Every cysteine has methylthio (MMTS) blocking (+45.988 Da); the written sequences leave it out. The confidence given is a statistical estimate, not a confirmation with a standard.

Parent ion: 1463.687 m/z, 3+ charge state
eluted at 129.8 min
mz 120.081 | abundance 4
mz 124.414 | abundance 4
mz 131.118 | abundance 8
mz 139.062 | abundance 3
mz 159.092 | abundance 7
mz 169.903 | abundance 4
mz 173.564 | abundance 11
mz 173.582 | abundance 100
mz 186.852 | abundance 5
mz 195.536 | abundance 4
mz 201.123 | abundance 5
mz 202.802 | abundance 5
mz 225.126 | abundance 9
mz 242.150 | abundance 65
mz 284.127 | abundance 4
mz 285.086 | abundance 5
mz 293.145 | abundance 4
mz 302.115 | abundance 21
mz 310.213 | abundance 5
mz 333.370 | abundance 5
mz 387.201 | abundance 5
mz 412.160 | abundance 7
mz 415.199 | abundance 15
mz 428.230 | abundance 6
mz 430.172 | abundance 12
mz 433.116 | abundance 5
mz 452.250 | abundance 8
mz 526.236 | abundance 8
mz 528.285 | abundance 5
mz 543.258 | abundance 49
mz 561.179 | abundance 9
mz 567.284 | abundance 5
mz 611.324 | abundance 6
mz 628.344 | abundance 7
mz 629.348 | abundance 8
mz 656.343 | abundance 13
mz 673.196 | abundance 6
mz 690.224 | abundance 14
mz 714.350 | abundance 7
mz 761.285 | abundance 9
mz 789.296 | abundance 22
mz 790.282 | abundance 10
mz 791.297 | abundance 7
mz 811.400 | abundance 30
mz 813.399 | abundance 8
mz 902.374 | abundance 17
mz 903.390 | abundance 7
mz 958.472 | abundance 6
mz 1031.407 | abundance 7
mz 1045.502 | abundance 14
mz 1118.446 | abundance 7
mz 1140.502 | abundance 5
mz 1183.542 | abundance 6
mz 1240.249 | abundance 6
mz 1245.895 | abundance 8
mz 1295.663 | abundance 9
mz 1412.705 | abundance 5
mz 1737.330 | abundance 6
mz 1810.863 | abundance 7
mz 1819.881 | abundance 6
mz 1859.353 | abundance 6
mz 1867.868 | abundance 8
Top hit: LQWDIPGECQEVIETSLSSASFLANDVDLHSFPFDTFGK
Estimated confidence: very likely
Modifications: only the fixed ones
Calculated mass: 4388.0293 Da
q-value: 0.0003
Protein match: Carnitine O-palmitoyltransferase 1, liver isoform (Cpt1a, P97742)
Position in protein: 518-556
Taxon: Mus musculus
Order not shown by the fragments: L1-Q2, P6-D28, L29-H30, T36-K39
Ions assigned:
452.250 y4
567.284 y5
714.350 y6
811.400 y7
958.472 y8
1045.502 y9
1295.663 y11
242.150 b2
428.230 b3
543.258 b4
656.343 b5
225.126 b2-NH3
526.236 b4-NH3
628.344 a5
284.127 PGE internal
415.199 WDI internal
430.172 QWD internal
561.179 PGECQ internal
690.224 PGECQE internal
120.081 Imm-F
159.092 Imm-W

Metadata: In terms of species, the sample is from Mus musculus. The sample: material: lacrimal gland; strain: NOR/LtJ (NOD-derived); health: Sjögren's disease model (dry eye); time: 38 weeks of age; extract: urea lysate, S-Trap tryptic digest. The proteins were cleaved with trypsin. Run on Orbitrap Fusion ETD, fragmented with HCD.